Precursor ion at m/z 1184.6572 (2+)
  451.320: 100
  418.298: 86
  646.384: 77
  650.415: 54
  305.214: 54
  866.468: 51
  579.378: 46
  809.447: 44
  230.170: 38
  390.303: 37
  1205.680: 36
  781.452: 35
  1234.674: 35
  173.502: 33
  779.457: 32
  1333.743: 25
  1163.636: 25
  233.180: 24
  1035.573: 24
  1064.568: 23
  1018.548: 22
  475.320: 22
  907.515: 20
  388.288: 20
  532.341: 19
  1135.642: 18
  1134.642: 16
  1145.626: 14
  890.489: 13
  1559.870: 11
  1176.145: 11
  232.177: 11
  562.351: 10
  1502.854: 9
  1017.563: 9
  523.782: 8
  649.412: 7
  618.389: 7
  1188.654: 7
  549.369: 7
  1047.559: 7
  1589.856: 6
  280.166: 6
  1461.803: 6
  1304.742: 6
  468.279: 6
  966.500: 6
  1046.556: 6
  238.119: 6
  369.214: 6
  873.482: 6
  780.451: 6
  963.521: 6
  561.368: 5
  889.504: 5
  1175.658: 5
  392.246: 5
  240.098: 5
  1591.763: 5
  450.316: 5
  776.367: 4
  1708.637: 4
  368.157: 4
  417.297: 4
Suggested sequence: [TMTpro]-LGGNYGPTVAVQQEAQK[TMTpro] (99%)
PTMs: a TMTpro tag on the N-terminus and a TMTpro tag on K17 | Molecular formula: C92[13C]14H172N24[15N]4O32 | Theoretical neutral mass: 2367.3044 Da | Precursor mass error: -1.9 ppm | Bonds covered: 16 of 16 | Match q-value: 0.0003 | Protein's organism: Rattus norvegicus | Measured neutral mass: 2367.300 Da | Order not shown by the fragments: none
Matched peaks: 305.214 (intact tag); 369.214 (internal PTVA); 390.303 (a1); 418.298 (b1); 451.320 (y1); 468.279 (internal PTVAV); 475.320 (b2); 532.341 (b3); 561.368 (y2-H2O); 562.351 (y2-NH3); 579.378 (y2); 618.389 (a4); 646.384 (b4); 650.415 (y3); 779.457 (y4); 781.452 (a5); 809.447 (b5); 866.468 (b6); 889.504 (y5-H2O); 890.489 (y5-NH3); 907.515 (y5); 963.521 (b7); 1017.563 (y6-H2O); 1018.548 (y6-NH3); 1035.573 (y6); 1046.556 (b8-H2O); 1047.559 (b8-H2O M+1); 1064.568 (b8); 1134.642 (y7); 1135.642 (a9); 1145.626 (b9-H2O); 1163.636 (b9); 1175.658 (prec-H2O^2); 1176.145 (prec-NH3^2); 1188.654 (y8-NH3); 1205.680 (y8); 1234.674 (b10); 1304.742 (y9); 1333.743 (b11); 1461.803 (b12); 1502.854 (y11); 1559.870 (y12); 1589.856 (b13)

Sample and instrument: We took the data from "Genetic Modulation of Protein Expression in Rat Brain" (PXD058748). The analysed material came from Rattus norvegicus. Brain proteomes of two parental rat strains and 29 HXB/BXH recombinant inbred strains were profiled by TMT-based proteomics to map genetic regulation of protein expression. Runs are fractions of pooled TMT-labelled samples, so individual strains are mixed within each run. Conditions of this sample: material: whole brain. The protein sample was treated with trypsin for digestion. The measurements used Orbitrap Fusion as the mass spectrometer and HCD for fragmentation.